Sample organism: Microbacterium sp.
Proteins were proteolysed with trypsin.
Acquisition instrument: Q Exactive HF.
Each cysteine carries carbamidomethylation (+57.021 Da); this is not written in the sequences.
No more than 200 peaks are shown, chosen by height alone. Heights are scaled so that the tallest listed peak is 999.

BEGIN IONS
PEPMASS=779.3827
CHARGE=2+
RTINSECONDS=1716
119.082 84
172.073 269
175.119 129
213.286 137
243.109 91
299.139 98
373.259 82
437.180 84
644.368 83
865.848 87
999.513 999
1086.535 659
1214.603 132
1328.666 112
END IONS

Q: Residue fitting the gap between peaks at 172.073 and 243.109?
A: Here the gap is 71.036, a match for alanine (A) with its residue mass of 71.037.

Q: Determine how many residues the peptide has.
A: Residue count: 15.

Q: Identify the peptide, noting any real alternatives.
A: GNATQSPEEAAEVVR 99%

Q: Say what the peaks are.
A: 999.513 [y(9)], 1086.535 [y(10)], 172.073 [b(2)], 1214.603 [y(11)], 175.119 [y(1)], 243.109 [b(3)], 644.368 [y(6)], 373.259 [y(3)]

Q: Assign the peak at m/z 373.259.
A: At m/z 373.259: y(3), corresponding to the last 3 residues (VVR), charge 1+.

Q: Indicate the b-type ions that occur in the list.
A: b2 and b3.

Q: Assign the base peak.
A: The peak at m/z 999.513 is y(9): the last 9 residues (PEEAAEVVR), charge 1+.

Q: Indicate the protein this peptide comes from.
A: TM0106 family RecB-like putative nuclease (NMQ05_03585, A0ACD4B821, Microbacterium maritypicum), residues 1005 to 1019 (not unique: other genes encoding it, 3).